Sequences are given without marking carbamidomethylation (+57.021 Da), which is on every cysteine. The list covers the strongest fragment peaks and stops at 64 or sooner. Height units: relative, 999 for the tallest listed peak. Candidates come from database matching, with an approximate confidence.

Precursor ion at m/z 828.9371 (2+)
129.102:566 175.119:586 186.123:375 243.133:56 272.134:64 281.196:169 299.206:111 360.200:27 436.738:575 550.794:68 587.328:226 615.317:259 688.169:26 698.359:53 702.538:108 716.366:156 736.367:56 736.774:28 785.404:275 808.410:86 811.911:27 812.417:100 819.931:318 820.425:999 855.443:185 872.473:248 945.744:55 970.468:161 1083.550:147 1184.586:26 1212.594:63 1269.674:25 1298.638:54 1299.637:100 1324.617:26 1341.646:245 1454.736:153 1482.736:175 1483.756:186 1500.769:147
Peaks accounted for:
  175.119 y1
  360.200 y3
  587.328 y5
  716.366 y6
  872.473 y7
  436.738 y7²⁺
  550.794 y9²⁺
  615.317 y10²⁺
  736.367 y12²⁺
  186.123 b2
  299.206 b3
  785.404 b7
  1184.586 b10
  1482.736 b13
  272.134 y2-NH3
  698.359 y6-H2O
  855.443 y7-NH3
  970.468 y8-NH3
  1083.550 y9-NH3
  1212.594 y10-NH3
  1341.646 y11-NH3
  1454.736 y12-NH3
  281.196 b3-H2O
  819.931 precursor-H2O²⁺
  820.425 precursor-NH3²⁺
  243.133 int. LE
Proposed peptide: GKLEELDRENLANR
Probability: 0.99
Close rivals: none close
Modifications: none
Elemental formula: C68H117N23O25
Theoretical neutral mass: 1655.8591 Da
Precursor mass error: +0.3 ppm
Bonds covered: 10 of 13
Precursor neutral mass: 1655.860 Da
Order not fixed by the main ion series: G1-K2, L6-D7, A12-N13

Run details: The biological source of the sample is Arabidopsis thaliana. Sample details: strain: Col-0; material: roots; treatment: naphthyl acetic acid; dose: 5 µM; time: 3 days after treatment (17 days growth); medium: 0.3x Murashige and Skoog, 1% sucrose, liquid; extract: anti-GFP co-immunoprecipitation of crosslinked microsomes. The digest was prepared with trypsin. The peptides were measured on Q Exactive.